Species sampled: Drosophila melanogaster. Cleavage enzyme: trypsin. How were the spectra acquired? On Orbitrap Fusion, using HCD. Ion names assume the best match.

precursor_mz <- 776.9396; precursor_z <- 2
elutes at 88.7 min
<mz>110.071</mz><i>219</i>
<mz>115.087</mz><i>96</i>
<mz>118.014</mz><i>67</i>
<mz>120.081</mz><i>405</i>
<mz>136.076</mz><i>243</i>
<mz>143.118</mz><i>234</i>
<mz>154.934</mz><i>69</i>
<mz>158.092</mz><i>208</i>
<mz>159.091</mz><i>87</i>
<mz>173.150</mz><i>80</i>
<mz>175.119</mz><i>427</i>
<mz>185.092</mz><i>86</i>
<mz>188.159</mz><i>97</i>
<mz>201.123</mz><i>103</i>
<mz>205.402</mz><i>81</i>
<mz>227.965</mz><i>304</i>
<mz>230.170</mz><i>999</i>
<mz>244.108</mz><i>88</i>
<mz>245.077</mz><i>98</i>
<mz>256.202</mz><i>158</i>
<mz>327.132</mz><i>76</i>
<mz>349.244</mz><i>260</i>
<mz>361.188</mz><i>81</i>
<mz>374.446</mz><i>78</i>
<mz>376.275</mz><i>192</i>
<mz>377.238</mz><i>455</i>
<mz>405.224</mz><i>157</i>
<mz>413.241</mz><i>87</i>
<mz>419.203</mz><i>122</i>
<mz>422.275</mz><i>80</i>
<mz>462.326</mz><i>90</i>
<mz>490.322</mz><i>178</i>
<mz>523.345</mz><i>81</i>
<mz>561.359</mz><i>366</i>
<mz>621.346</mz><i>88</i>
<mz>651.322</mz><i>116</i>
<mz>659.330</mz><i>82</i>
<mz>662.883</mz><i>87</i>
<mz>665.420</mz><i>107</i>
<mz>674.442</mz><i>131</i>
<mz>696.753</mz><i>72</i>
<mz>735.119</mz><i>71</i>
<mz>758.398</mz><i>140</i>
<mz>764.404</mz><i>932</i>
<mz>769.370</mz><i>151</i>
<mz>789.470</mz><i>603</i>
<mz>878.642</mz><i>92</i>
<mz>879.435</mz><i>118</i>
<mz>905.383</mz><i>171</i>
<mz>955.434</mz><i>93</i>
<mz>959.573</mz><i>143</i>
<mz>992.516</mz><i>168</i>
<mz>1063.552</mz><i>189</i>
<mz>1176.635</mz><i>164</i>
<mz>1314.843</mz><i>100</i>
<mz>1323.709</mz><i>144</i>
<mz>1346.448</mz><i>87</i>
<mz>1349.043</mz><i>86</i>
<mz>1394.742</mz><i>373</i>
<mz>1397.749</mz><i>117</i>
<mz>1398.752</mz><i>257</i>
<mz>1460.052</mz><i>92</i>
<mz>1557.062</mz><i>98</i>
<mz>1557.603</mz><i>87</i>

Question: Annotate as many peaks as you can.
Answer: F immonium = 120.081 | y1-NH3 = 158.092 | y1 = 175.119 | tag ion = 230.170 | a1 = 349.244 | b1 = 377.238 | int(LALD) = 413.241 | y3-NH3 = 419.203 | a2 = 462.326 | b2 = 490.322 | b3 = 561.359 | y6 = 651.322 | b4 = 674.442 | y7 = 764.404 | b5 = 789.470 | y8 = 879.435 | b7 = 959.573 | y9 = 992.516 | y10 = 1063.552 | y11 = 1176.635

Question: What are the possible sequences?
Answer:
#1 (+229.16)-FLALDLGGTNFR: firm, 99%